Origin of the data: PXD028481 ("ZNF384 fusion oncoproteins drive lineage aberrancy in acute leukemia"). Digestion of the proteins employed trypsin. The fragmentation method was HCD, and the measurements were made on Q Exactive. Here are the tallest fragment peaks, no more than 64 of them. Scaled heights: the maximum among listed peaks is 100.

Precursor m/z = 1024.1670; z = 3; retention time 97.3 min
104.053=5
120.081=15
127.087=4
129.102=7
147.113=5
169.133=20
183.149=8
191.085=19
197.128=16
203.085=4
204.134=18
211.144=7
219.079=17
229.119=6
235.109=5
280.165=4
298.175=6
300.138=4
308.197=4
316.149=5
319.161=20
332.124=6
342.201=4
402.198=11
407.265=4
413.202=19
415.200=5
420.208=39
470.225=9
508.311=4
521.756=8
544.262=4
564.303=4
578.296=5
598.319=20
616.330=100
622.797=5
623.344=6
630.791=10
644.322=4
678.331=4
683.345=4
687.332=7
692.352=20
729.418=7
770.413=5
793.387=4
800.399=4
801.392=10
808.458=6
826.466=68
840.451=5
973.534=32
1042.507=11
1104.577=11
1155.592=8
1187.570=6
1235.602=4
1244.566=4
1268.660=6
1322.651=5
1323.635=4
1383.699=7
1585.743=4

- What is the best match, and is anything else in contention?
  M[Oxidation]APVGTDKELSDLLDFSMMFPLPVTN[Deamidated]GK
Conf.: high
Other candidates: MAPVGTDKELSDLLDFSM[Oxidation]MFPLPVTN[Deamidated]GK, very low

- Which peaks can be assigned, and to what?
  * 104.053 = imm. M
* 120.081 = imm. F
* 129.102 = y_1-H2O
* 147.113 = y_1
* 169.133 = internal-PV-CO
* 183.149 = internal-PL-CO
* 191.085 = a_2
* 197.128 = internal-PV
* 204.134 = y_2
* 211.144 = internal-PL
* 219.079 = b_2
* 229.119 = internal-DL
* 235.109 = internal-FS
* 280.165 = internal-PVT-H2O
* 298.175 = internal-PVT
* 308.197 = internal-PLP
* 316.149 = internal-LSD
* 319.161 = y_3
* 342.201 = internal-DLL
* 402.198 = y_4-H2O
* 407.265 = internal-PLPV
* 413.202 = internal-PVTN[Deamidated]
* 415.200 = b_4
* 420.208 = y_4
* 470.225 = internal-PVGTD
* 508.311 = internal-PLPVT
* 598.319 = y_6-H2O
* 616.330 = y_6
* 623.344 = internal-PLPVTN[Deamidated]
* 630.791 = b_12++
* 678.331 = b_13-H2O++
* 687.332 = b_13++
* 729.418 = y_7
* 801.392 = b_15++
* 808.458 = y_8-H2O
* 826.466 = y_8
* 973.534 = y_9
* 1104.577 = y_10
* 1235.602 = y_11
* 1322.651 = y_12